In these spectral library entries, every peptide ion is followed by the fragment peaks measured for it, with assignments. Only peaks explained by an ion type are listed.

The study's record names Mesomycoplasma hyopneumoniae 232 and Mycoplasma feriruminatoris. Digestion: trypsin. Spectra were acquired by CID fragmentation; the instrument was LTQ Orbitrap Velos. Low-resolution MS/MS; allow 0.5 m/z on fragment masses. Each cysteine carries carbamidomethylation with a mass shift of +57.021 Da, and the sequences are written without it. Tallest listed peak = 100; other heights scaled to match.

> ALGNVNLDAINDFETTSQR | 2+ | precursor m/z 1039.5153
390.18: 10 (y3)
455.28: 6 (b5)
491.29: 6 (y4)
552.35: 5 (b6-NH3)
592.28: 23 (y5)
593.32: 5 (y5 M+1)
665.39: 11 (b7-NH3)
682.45: 6 (b7)
683.41: 3 (b7 M+1)
721.41: 16 (y6)
722.37: 4 (y6 M+1)
755.51: 4 (y13++)
780.54: 5 (b8-NH3)
797.47: 7 (b8)
851.54: 10 (b9-NH3 or y7-NH3)
868.44: 35 (y7 or b9)
947.65: 10 (y17++)
964.63: 11 (b10-NH3)
965.68: 5 (b10-NH3 M+1)
981.57: 12 (b10)
982.58: 4 (b10 M+1)
983.50: 19 (y8)
984.48: 7 (y8 M+1)
1097.50: 100 (y9)
1098.49: 44 (y9 M+1)
1210.59: 37 (y10)
1211.64: 21 (y10 M+1)
1281.67: 30 (y11)
1282.69: 23 (y11 M+1)
1396.71: 42 (y12)
1397.74: 26 (y12 M+1)
1509.75: 13 (y13)
1510.84: 6 (y13 M+1)
1623.81: 22 (y14)
1624.82: 20 (y14 M+1)
Confidence in the match: near certain

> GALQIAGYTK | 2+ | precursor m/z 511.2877
242.07: 29 (b3)
248.14: 8 (y2)
353.18: 9 (b4-NH3)
370.21: 12 (b4)
390.65: 9 (y7++)
394.21: 15 (y3-NH3)
411.22: 21 (y3)
412.28: 6 (y3 M+1)
447.25: 75 (y8++)
466.27: 19 (b5-NH3)
468.21: 69 (y4)
483.30: 34 (b5)
537.32: 8 (b6-NH3)
539.26: 100 (y5)
554.33: 28 (b6)
611.38: 10 (b7)
652.36: 92 (y6)
763.39: 6 (y7-NH3)
774.44: 15 (b8)
780.42: 49 (y7)
875.43: 9 (b9)
893.61: 5 (y8)
Confidence in the match: near certain

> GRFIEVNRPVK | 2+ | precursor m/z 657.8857
344.22: 21 (b3-NH3)
486.92: 100 (b8++)
603.32: 73 (b5)
604.30: 14 (b5 M+1)
613.39: 19 (y5)
695.43: 19 (y6-NH3)
702.45: 18 (b6)
712.43: 39 (y6)
816.45: 23 (b7)
824.52: 18 (y7-NH3)
841.49: 25 (y7)
955.50: 25 (b8-NH3)
956.51: 10 (b8-NH3 M+1)
1101.71: 33 (y9)
1102.62: 26 (y9 M+1)
Confidence in the match: near certain

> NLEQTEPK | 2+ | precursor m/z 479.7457
200.11: 29 (a2)
211.09: 4 (b2-NH3)
226.23: 2 (y2-H2O)
228.12: 19 (b2)
244.16: 20 (y2)
340.23: 3 (b3-NH3)
355.19: 5 (y3-H2O)
357.22: 11 (b3)
358.25: 2 (b3 M+1)
373.22: 6 (y3)
374.30: 1 (y3 M+1)
422.84: 14 (y7++)
569.35: 2 (b5-NH3)
584.35: 3 (y5-H2O)
586.37: 5 (b5)
602.36: 30 (y5)
603.35: 8 (y5 M+1)
697.39: 5 (b6-H2O)
713.47: 9 (y6-H2O)
714.49: 3 (y6-H2O M+1)
715.35: 9 (b6)
716.35: 2 (b6 M+1)
731.40: 100 (y6)
732.43: 33 (y6 M+1)
Confidence in the match: near certain